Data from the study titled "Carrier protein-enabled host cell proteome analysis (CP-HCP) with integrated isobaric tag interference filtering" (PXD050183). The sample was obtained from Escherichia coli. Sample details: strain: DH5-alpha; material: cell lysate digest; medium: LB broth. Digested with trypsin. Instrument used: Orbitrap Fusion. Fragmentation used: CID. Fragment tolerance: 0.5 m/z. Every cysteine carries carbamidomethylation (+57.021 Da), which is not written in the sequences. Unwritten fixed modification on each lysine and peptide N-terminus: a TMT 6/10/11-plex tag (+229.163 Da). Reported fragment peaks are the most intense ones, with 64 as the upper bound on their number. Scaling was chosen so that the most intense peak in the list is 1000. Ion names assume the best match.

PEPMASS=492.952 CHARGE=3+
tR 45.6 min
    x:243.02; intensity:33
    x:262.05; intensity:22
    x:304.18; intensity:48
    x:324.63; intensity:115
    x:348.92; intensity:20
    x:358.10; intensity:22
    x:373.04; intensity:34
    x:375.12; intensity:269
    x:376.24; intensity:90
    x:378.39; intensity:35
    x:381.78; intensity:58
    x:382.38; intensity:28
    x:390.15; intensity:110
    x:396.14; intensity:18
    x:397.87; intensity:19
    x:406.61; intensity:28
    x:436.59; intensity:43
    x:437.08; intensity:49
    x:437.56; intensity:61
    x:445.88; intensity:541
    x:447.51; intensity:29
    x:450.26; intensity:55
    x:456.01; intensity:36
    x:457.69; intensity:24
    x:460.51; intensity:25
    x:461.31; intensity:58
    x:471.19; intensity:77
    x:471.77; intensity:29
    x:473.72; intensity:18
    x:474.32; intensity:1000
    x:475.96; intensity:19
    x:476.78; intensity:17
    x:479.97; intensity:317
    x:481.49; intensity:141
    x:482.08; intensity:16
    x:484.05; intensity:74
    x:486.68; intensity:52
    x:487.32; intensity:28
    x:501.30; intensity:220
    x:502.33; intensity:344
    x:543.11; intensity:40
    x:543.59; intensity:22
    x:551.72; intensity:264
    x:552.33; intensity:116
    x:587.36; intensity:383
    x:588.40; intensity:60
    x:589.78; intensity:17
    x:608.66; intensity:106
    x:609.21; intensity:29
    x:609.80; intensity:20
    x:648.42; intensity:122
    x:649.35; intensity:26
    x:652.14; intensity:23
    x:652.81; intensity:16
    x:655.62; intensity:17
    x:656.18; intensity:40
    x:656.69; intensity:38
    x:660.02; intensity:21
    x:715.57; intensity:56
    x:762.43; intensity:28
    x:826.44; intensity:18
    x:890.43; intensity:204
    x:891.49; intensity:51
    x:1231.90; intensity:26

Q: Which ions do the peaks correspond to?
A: 304.18 y2 +ER, 375.12 y3 +A, 474.32 y4 +V, 715.57 y6 +QI, 501.30 b3 +SAL, 648.42 b4 +F, 324.63 b4^2, 762.43 b5 +N, 381.78 b5^2, 890.43 b6 +Q, 445.88 b6^2, 502.33 b7^2 +I, 551.72 b8^2 +V, 479.97 y8-H2O^2, 587.36 y5 or b9^2, 376.24 y3 M+1, 649.35 b4 M+1, 891.49 b6 M+1

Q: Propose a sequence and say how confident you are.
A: SALFNQIVAER
Posterior probability: 99%

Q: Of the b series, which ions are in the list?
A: b3, b4, b5, b6, b7 and b8.